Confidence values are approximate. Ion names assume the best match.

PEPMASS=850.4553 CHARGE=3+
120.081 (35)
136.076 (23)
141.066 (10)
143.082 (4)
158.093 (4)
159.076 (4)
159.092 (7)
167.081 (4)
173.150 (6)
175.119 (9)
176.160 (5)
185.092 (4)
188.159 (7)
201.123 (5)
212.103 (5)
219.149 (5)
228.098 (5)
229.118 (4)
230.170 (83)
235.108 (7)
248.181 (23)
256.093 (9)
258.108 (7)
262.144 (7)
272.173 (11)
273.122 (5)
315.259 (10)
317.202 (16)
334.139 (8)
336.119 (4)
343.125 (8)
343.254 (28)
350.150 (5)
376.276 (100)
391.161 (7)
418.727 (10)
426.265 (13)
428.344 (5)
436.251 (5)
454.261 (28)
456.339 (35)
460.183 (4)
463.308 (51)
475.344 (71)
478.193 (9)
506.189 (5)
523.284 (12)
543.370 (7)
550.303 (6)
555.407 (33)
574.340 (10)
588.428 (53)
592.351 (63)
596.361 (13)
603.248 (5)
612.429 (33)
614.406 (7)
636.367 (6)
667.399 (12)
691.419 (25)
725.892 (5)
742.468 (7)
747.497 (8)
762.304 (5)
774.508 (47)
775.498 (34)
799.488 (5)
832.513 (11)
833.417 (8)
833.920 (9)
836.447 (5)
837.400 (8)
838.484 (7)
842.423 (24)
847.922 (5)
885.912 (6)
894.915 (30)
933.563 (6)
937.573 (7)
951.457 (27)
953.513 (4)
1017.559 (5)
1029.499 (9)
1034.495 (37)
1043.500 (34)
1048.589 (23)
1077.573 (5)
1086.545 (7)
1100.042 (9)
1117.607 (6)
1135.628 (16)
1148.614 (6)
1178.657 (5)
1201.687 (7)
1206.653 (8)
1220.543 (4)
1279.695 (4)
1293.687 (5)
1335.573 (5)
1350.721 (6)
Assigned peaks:
376.276 y1 +K(tmt)
475.344 y2 +V
588.428 y3 +I
774.508 y4 +W
937.573 y5 +Y
343.254 b1 +(tmt)-L
456.339 b2 +L
555.407 b3 +V
612.429 b4 +G
775.498 b5 +Y
832.513 b6 +G
933.563 b7 +T
1048.589 b8 +D
1135.628 b9 +S
1206.653 b10 +A
1293.687 b11 +S
1350.721 b12 +G
1279.695 y9-CH4SO
1117.607 b9-H2O
315.259 a1
428.344 a2
747.497 a5
1178.657 a10
136.076 immonium Y
159.092 immonium W
230.170 tag ion
Interpretation: (tmt)-LLVGYGTDSASGM(ox)DYWIVK(tmt)
Probability correct: 0.90
Alternatives: none close
Elemental formula: C111[13C]8H183N23[15N]2O34S
Precursor mass error: +5.9 ppm
Backbone bonds with an ion: 17 of 18
Organism: Homo sapiens
Measured neutral mass: 2548.344 Da

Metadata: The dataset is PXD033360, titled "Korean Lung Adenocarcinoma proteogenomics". Sample source (organism): Homo sapiens. Sample details: material: lung tissue; clinical group: never-smoker lung adenocarcinoma without EGFR or ALK alteration; extract: tryptic peptides, high-pH reversed-phase fraction, global proteome; fraction: 22. The digest was prepared with trypsin. Acquired on Q Exactive with HCD.